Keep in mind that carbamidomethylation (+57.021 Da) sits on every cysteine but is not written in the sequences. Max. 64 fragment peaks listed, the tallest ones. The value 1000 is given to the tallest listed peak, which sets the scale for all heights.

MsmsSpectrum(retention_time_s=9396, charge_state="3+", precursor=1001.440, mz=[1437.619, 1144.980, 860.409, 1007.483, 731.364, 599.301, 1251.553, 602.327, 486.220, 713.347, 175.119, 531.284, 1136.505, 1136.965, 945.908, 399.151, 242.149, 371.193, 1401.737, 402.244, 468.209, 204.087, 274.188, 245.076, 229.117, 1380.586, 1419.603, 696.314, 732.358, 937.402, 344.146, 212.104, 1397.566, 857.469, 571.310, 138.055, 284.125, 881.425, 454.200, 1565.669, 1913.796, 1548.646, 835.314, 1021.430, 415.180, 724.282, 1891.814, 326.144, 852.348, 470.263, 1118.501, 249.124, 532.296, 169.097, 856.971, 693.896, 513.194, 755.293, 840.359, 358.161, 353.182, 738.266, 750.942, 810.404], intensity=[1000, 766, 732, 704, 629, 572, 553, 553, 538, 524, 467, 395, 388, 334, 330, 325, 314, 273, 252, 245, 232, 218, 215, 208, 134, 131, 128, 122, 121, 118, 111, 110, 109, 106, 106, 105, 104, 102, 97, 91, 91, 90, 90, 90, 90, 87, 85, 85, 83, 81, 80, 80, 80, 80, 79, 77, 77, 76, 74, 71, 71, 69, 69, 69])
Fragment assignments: 175.119 is y(1), 274.188 is y(2), 402.244 is y(3), 531.284 is y(4), 602.327 is y(5), 731.364 is y(6), 860.409 is y(7), 1007.483 is y(8), 1136.505 is y(9), 1251.553 is y(10), 1380.586 is y(11), 1437.619 is y(12), 1565.669 is y(13), 840.359 is y(14)(2+), 945.908 is y(16)(2+), 1144.980 is y(20)(2+), 242.149 is b(3), 371.193 is b(4), 486.220 is b(5), 599.301 is b(6), 713.347 is b(7), 810.404 is b(8), 881.425 is b(9), 1118.501 is y(9)-H2O, 1548.646 is y(13)-NH3, 937.402 is y(16)-NH3(2+), 353.182 is b(4)-H2O, 468.209 is b(5)-H2O, 696.314 is b(7)-NH3, 1419.603 is b(14)-NH3, 571.310 is a(6), 169.097 is PA internal, 212.104 is NP internal, 229.117 is VE internal, 245.076 is ED internal, 284.125 is PAD internal, 326.144 is PNN internal, 344.146 is VED internal, 358.161 is EDI internal, 399.151 is PADD internal, 415.180 is AVED internal
Leading candidate: AAVEDINPADDPNNQGEDEFEEAEQVR picked at isotope +1 (0.90)
Elemental formula: C123H185N35O53; Share of listed intensity explained: 82%; Species: Homo sapiens; Neutral mass: 3001.298 Da (M+1 peak)

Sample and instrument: The sample material stems from Homo sapiens. Protease: trypsin. How were the ions fragmented? By HCD.